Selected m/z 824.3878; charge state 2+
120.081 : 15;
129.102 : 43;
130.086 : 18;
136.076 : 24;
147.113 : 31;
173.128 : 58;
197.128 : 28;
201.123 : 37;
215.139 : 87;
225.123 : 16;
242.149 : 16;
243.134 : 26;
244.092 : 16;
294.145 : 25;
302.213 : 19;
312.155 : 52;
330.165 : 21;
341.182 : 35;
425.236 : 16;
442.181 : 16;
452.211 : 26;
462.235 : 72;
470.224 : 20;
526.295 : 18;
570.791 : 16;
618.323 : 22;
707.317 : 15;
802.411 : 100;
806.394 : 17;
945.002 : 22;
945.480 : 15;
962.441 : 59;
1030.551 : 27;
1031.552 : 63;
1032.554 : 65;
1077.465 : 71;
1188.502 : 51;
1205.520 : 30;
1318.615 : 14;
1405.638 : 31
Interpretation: EISLQDC[Carbamidomethyl]PSGVWEK, probability 0.99
Elemental formula: C71H110N18O25S; Error: +0.0 ppm; Intensity explained: 68%; Bond coverage: 9 of 13; Precursor neutral mass: 1646.761 Da; Order taken from the database: E1-I2, P8-S9, G10-V11, W12-E13
Peak assignments:
120.081 : 15 (n/a);
129.102 : 43 (y1-H2O);
130.086 : 18 (y1-NH3);
136.076 : 24 (n/a);
147.113 : 31 (y1);
173.128 : 58 (internal IS-CO);
197.128 : 28 (n/a);
201.123 : 37 (internal IS);
215.139 : 87 (a2);
225.123 : 16 (b2-H2O);
242.149 : 16 (internal LQ);
243.134 : 26 (b2);
244.092 : 16 (internal QD);
294.145 : 25 (n/a);
302.213 : 19 (n/a);
312.155 : 52 (b3-H2O);
330.165 : 21 (b3);
341.182 : 35 (internal PSGV);
425.236 : 16 (b4-H2O);
442.181 : 16 (n/a);
452.211 : 26 (n/a);
462.235 : 72 (y3);
470.224 : 20 (n/a);
526.295 : 18 (n/a);
570.791 : 16 (n/a);
618.323 : 22 (y5);
707.317 : 15 (n/a);
802.411 : 100 (y7);
806.394 : 17 (n/a);
945.002 : 22 (n/a);
945.480 : 15 (n/a);
962.441 : 59 (y8);
1030.551 : 27 (n/a);
1031.552 : 63 (n/a);
1032.554 : 65 (n/a);
1077.465 : 71 (y9);
1188.502 : 51 (y10-NH3);
1205.520 : 30 (y10);
1318.615 : 14 (y11);
1405.638 : 31 (y12)

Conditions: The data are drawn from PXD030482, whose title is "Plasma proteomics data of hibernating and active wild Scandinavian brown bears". The origin of the sample is Ursus arctos arctos. The sample: material: blood plasma (EDTA); extract: 50K MWCO filter permeate. The digest was prepared with trypsin. The spectra come from Q Exactive HF, and fragmentation was by HCD.